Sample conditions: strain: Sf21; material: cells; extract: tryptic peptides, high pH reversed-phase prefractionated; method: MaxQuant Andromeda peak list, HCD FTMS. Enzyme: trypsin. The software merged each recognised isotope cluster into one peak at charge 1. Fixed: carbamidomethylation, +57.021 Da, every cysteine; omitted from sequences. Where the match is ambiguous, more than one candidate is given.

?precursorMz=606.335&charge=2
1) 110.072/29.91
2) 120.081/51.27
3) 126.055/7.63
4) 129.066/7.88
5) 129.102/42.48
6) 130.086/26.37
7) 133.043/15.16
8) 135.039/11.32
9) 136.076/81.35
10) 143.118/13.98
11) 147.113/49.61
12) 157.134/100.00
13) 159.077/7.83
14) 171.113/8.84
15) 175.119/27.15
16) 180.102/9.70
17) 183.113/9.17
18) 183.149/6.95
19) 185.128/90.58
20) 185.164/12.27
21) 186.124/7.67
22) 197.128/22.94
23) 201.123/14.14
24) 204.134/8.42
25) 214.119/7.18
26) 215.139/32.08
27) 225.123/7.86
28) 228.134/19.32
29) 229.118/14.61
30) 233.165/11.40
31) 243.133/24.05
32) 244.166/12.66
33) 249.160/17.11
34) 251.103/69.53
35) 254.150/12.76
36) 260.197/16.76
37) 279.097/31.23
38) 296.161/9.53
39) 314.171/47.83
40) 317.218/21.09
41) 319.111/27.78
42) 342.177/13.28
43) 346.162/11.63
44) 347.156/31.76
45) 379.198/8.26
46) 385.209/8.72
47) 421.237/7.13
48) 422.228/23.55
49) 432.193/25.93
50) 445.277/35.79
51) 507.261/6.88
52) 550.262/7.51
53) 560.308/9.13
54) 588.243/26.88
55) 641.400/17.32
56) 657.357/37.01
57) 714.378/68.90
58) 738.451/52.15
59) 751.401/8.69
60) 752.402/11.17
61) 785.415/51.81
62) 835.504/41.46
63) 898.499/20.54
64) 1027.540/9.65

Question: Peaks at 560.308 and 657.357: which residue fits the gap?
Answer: For a gap of 97.049, the match is proline (P), with residue mass 97.053.

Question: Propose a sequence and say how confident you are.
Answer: {"ALELAGPDGAGLK": 0.99}

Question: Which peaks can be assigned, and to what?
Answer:
147.113 → y1
260.197 → y2
317.218 → y3
445.277 → y5
560.308 → y6
657.357 → y7
714.378 → y8
785.415 → y9
898.499 → y10
1027.540 → y11
185.128 → b2
314.171 → b3
129.102 → y1-H2O
130.086 → y1-NH3
296.161 → b3-H2O
157.134 → a2

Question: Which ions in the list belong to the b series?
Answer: b2 and b3.